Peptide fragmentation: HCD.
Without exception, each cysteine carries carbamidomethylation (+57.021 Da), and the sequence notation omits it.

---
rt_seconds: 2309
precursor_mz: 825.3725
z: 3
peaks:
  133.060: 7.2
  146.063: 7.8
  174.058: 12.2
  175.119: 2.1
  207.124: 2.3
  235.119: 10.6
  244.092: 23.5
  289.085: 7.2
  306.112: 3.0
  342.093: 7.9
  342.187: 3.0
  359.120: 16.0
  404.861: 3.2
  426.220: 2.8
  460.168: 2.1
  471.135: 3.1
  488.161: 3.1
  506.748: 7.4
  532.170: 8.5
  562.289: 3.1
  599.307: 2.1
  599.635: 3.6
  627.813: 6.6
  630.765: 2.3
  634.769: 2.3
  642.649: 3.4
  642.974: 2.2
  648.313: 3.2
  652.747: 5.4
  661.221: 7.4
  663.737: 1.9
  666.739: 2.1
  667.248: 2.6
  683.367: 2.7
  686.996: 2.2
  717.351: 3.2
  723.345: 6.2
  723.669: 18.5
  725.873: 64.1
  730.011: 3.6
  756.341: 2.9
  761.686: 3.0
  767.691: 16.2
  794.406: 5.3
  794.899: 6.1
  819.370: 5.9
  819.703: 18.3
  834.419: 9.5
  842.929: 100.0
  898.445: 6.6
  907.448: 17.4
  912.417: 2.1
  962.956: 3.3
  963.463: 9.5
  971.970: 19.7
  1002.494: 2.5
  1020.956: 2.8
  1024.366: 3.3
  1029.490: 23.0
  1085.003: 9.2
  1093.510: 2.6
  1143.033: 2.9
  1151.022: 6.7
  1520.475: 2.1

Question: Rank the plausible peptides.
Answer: [Acetyl]-MDQDEEPHPVLEAEETRHNR (confident)

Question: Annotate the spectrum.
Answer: 146.06 a1; 174.06 b1; 175.12 y1; 207.12 int. PH-CO; 235.12 int. PH; 244.09 int. DQ; 289.09 b2; 342.19 y5(2+); 359.12 int. DQD; 426.22 y3; 488.16 int. DQDE; 506.75 y8(2+); 532.17 b4; 627.81 y10(2+); 683.37 y5; 725.87 y12(2+); 767.69 y19(3+); 794.41 y13(2+); 819.37 precursor-H2O(3+); 834.42 y14-NH3(2+); 842.93 y14(2+); 898.45 y15-H2O(2+); 907.45 y15(2+); 962.96 y16-H2O(2+); 963.46 y16-NH3(2+); 971.97 y16(2+); 1024.37 b8; 1029.49 y17(2+); 1085.00 y18-NH3(2+); 1093.51 y18(2+); 1151.02 y19(2+)